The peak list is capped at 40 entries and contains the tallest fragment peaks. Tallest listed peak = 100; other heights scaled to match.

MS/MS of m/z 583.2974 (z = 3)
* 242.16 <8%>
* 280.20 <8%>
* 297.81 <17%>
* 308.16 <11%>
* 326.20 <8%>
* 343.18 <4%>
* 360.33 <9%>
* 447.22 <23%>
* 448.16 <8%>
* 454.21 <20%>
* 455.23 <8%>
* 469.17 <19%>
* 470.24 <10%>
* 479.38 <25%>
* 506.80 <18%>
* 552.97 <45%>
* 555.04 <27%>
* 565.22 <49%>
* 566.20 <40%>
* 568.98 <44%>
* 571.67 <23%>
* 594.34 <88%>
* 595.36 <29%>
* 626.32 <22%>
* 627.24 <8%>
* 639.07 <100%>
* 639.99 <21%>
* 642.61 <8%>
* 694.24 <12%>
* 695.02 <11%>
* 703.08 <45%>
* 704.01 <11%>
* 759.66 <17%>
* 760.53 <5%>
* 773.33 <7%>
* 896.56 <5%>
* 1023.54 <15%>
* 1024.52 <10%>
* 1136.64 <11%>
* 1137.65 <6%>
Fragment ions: [(360.33, "y(3)+ +NAR"), (447.22, "y(4)+ +S"), (594.34, "y(5)+ +F"), (297.81, "y(5)++"), (479.38, "y(8)++ +HLI"), (552.97, "y(9)++ +F"), (639.07, "y(10)++ +D(+57.02)"), (703.08, "y(11)++ +Q"), (469.17, "y(11)+++"), (759.66, "y(12)++ +L"), (506.80, "y(12)+++"), (343.18, "y(3)-NH3+"), (326.20, "b(3)-H2O+"), (454.21, "b(4)-H2O+"), (626.32, "b(5)-H2O+"), (773.33, "b(6)-H2O+"), (1023.54, "b(8)-H2O+"), (1136.64, "b(9)-H2O+"), (568.98, "b(9)-H2O++"), (642.61, "b(10)-H2O++"), (448.16, "y(4)+ isotope"), (595.36, "y(5)+ isotope"), (627.24, "b(5)-H2O+ isotope"), (1024.52, "b(8)-H2O+ isotope"), (1137.65, "b(9)-H2O+ isotope")]
Candidate peptides:
- ETLQD(+57.02)FHLIFSNAR (good)
PTMs: carbamidomethylation on D5 | Elemental formula: C78H118N22O24 | Precursor mass error: +0.8 ppm | Backbone bonds with an ion: 8 of 13 | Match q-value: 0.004 | Source protein: Transcription regulatory protein SNF2 (SNF2, P22082) | Location: 1615-1628 | Neutral mass: 1746.870 Da | Order not fixed by the main ion series: E1-T2, H7-I9, N12-R14

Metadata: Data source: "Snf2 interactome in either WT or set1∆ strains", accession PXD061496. Sample source (organism): Saccharomyces cerevisiae. Experimental condition: material: Snf2-GFP affinity purification; extract: GFP nanobody pull-down, in-gel trypsin digest. Digestion: trypsin. The mass spectrometer used for acquisition was Orbitrap Fusion. MS2 resolution: low (0.5 m/z tolerance).